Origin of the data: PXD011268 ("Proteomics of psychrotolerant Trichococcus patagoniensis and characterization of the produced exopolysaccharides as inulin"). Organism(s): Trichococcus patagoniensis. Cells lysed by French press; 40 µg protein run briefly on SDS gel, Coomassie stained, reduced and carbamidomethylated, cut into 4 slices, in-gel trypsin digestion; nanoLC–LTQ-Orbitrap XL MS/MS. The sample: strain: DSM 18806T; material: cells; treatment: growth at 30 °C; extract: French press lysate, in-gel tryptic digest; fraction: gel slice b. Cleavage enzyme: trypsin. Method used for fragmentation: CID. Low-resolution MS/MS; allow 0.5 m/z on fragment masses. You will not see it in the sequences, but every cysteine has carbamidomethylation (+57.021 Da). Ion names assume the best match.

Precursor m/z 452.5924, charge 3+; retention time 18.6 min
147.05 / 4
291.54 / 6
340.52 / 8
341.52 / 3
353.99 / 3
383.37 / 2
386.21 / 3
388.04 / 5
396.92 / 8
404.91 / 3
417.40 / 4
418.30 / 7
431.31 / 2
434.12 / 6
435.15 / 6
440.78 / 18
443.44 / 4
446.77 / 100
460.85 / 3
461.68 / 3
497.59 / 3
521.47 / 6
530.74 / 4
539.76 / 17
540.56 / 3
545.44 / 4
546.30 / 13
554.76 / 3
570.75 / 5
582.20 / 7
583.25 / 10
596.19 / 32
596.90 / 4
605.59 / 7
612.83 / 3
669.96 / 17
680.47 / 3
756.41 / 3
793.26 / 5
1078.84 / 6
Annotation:
- y1 +K, 147.05
- y4 +TGL, 418.30
- y5 +Q, 546.30
- y7 +PL, 756.41
- y9++ +RE, 521.47
- y10++ +V, 570.75
- b5-H2O, 582.20
- b5-NH3, 583.25
- b10-H2O++, 539.76
- b11-H2O++, 596.19
- b6-H2O++ or b6-NH3++, 340.52
- precursor-H2O+++, 446.77
First choice: QSVREPLQTGLK
Probability correct: 99%
Modified residues: none
Elemental formula: C58H102N18O19
Calculated monoisotopic mass: 1354.7569 Da
Explained intensity: 60%
Bonds covered: 6 of 11
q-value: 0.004
Protein match: ATP synthase subunit alpha (atpA, A0A2T5IN56)
Location: 140-151
Residues the ladder does not order: Q1-S2, R4-E5, P6-L7, T9-L11